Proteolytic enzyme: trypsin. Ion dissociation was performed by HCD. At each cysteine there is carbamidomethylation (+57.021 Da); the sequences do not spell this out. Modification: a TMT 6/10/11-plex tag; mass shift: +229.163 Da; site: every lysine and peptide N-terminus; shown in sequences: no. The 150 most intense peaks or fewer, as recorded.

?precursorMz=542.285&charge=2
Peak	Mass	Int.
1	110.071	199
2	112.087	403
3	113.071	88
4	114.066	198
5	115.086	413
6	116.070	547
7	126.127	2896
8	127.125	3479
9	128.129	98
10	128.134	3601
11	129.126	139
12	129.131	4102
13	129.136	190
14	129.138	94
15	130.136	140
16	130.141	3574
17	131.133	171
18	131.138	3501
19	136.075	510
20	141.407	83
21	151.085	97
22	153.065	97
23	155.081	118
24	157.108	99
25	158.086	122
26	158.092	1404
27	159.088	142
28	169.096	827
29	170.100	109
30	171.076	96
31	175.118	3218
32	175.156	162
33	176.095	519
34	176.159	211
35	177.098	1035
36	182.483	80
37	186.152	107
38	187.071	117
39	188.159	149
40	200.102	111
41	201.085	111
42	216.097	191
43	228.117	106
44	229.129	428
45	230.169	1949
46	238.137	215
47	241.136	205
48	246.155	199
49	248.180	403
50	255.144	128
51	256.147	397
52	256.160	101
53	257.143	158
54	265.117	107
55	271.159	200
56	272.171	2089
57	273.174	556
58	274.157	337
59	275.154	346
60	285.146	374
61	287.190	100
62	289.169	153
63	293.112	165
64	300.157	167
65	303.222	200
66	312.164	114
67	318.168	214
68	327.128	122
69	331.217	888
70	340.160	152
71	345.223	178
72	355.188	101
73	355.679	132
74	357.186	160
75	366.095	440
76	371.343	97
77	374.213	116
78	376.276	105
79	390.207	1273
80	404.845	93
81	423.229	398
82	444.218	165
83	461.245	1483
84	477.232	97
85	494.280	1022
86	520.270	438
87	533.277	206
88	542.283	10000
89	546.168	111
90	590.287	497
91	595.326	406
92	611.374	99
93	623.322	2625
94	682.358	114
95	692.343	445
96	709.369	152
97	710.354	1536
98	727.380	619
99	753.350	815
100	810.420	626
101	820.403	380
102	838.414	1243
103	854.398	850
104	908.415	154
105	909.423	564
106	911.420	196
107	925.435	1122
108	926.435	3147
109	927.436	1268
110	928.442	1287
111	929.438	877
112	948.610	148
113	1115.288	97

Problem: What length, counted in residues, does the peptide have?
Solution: Number of residues: 7.

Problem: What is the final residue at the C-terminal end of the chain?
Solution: Arginine, i.e. R.

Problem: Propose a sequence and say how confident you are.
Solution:
1. TYESQAR, probability 99%

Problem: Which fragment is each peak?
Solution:
- prec++, 542.283
- tag reporter, 129.131
- tag reporter, 128.134
- tag reporter, 130.141
- tag reporter, 131.138
- tag reporter, 127.125
- y1, 175.118
- tag reporter, 126.127
- b3, 623.322
- whole tag, 230.169
- b4, 710.354
- y4, 461.245
- y1-NH3, 158.092
- b5, 838.414
- b2, 494.280
- b1, 331.217
- y6, 753.350
- a5, 810.420
- Imm-Y, 136.075
- y5, 590.287
- b4-H2O, 692.343
- y2-NH3, 229.129
- a3, 595.326
- Imm-R-NH3, 112.087
- b5-H2O, 820.403
- prec-H2O++, 533.277
- a1, 303.222
- y2, 246.155
- tag reporter, 129.136
- tag reporter, 131.133
- y4-NH3, 444.218
- y3-NH3, 357.186
- tag reporter, 130.136
- tag reporter, 129.126
- y3, 374.213
- a4, 682.358
- y1-H2O, 157.108
- tag reporter, 128.129
- tag reporter, 129.138

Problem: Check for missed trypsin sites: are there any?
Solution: Zero missed sites.

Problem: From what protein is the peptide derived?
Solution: Cilia- and flagella-associated protein 58 (CFAP58, A8HUA1), residues 50 to 56.

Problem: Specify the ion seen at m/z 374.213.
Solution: That's y3 at m/z 374.213, in other words the last 3 residues (QAR), charge 1+.